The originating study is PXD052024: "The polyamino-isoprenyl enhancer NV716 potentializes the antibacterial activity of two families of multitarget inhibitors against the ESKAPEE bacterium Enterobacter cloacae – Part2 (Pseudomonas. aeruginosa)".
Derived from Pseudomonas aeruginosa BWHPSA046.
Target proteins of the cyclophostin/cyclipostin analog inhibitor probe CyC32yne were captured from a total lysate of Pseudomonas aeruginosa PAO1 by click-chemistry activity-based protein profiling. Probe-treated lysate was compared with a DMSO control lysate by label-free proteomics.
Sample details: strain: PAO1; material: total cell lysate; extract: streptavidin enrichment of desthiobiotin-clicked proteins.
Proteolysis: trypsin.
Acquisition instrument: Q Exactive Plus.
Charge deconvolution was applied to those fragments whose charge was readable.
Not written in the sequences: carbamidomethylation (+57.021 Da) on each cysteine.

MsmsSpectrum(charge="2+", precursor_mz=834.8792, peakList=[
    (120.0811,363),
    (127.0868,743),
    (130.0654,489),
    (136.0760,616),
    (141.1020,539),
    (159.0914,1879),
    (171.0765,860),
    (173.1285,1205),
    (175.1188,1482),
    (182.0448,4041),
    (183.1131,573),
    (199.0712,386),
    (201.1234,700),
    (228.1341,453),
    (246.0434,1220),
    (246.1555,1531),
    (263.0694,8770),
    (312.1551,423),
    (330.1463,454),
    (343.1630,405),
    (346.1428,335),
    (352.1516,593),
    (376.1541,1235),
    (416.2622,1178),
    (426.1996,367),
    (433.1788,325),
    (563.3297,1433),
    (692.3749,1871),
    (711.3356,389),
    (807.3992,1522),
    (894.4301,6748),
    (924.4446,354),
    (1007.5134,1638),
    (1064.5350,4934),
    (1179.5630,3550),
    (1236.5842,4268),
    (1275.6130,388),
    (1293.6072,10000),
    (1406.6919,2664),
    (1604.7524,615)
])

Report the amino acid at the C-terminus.
Arginine, symbol R.

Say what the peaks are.
120.0811  immonium F
173.1285  internal IS-28
175.1188  y1
183.1131  internal IS-18
199.0712  b2-64
201.1234  internal IS
228.1341  internal LGG
246.1555  y2
263.0694  b2
312.1551  b3-64
343.1630  internal LGGN(+0.98)
376.1541  b3
416.2622  y4
426.1996  b5-64
433.1788  b4
563.3297  y5
692.3749  y6
711.3356  b8-64
807.3992  y7
894.4301  y8
1007.5134  y9
1064.5350  y10
1179.5630  y11
1236.5842  y12
1293.6072  y13
1406.6919  y14

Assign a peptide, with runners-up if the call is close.
DM(+15.99)LGGN(+0.98)GISDEFGIAR
Est. probability: 0.99

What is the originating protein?
glutaryl-CoA dehydrogenase (ETF) (mmgC_5, A0A072ZR91), residues 345 to 360; number of other genes with the same peptide: 2.